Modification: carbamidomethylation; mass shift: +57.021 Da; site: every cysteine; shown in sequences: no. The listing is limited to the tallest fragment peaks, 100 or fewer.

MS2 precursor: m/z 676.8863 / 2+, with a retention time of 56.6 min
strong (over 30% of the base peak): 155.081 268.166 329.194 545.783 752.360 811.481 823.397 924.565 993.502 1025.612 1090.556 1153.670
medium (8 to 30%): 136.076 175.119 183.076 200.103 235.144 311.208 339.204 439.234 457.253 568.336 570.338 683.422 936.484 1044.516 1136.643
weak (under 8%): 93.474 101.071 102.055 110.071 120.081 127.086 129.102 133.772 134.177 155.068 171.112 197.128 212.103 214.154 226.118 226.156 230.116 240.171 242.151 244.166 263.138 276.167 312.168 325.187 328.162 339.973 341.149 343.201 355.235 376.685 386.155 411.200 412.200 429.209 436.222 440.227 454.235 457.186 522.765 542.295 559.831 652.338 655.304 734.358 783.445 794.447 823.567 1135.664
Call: AQQTLQLLQPGR (prob. 0.99)
Monoisotopic mass: 1351.7572 Da
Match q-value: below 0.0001
From protein: Uncharacterized protein (TGME49_209280, S8FEX8)
Protein positions: 995-1006
Residues the ladder does not order: A1-Q2, P10-G11
Marked peaks: 101.071 (immonium Q), 175.119 (y1), 183.076 (b2-NH3), 200.103 (b2), 312.168 (y3-NH3), 325.187 (QTL-H2O internal), 328.162 (b3), 329.194 (y3), 339.204 (LQP internal), 343.201 (QTL internal), 355.235 (LQL internal), 411.200 (b4-H2O), 429.209 (b4), 440.227 (y4-NH3), 457.253 (y4), 542.295 (b5), 568.336 (y10-H2O++), 570.338 (y5), 652.338 (b6-H2O), 683.422 (y6), 783.445 (b7), 794.447 (y7-NH3), 811.481 (y7), 924.565 (y8), 1025.612 (y9), 1135.664 (y10-H2O), 1136.643 (y10-NH3), 1153.670 (y10)

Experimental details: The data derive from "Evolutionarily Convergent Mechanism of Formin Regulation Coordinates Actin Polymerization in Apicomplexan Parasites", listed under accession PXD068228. Species sampled: Toxoplasma gondii ME49. Sample details: strain: ME49; extract: in-gel tryptic digest. Proteins were digested with trypsin. MS used: Orbitrap Eclipse.